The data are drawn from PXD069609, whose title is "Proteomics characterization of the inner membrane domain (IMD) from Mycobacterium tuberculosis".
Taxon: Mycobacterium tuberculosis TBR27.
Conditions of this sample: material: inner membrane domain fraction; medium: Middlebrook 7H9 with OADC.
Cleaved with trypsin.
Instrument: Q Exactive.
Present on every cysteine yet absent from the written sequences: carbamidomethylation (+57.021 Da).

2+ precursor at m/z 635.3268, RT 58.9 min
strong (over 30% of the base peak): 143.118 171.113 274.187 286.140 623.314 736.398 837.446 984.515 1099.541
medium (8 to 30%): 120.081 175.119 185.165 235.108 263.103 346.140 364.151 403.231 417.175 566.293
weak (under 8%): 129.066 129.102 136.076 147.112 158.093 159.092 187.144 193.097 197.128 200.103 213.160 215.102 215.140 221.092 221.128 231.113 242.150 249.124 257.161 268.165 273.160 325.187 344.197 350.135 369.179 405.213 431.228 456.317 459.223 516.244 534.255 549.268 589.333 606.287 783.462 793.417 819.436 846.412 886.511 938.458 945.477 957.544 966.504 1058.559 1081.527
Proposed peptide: AVDFTLGYEVR
Confidence in the match: 99%
PTMs: none
Formula: C58H88N14O18
Monoisotopic mass: 1268.6401 Da
Precursor error: -0.8 ppm
Bonds covered: 9 of 10
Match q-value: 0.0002
Protein: Acyl-CoA thioesterase (fadM_2, A0A045HBT9)
Position in protein: 83-93
Organism: Mycobacterium tuberculosis
Precursor neutral mass: 1268.639 Da
Stretches of unproven order: A1-V2
Labelled peaks: 175.119 y1 +R, 274.187 y2 +V, 403.231 y3 +E, 566.293 y4 +Y, 623.314 y5 +G, 736.398 y6 +L, 837.446 y7 +T, 984.515 y8 +F, 1099.541 y9 +D, 171.113 b2 +AV, 286.140 b3 +D, 534.255 b5 +FT, 158.093 y1-NH3, 257.161 y2-NH3, 549.268 y4-NH3, 606.287 y5-NH3, 819.436 y7-H2O, 966.504 y8-H2O, 1081.527 y9-H2O, 516.244 b5-H2O, 143.118 a2, 187.144 int(TL-CO), 193.097 int(GY-CO), 197.128 int(TL-H2O), 215.102 int(VD), 215.140 int(TL), 221.092 int(GY), 221.128 int(FT-CO), 231.113 int(FT-H2O), 235.108 int(DF-CO), 249.124 int(FT), 263.103 int(DF), 346.140 int(DFT-H2O), 350.135 int(GYE), 364.151 int(DFT), 120.081 imm(F), 136.076 imm(Y)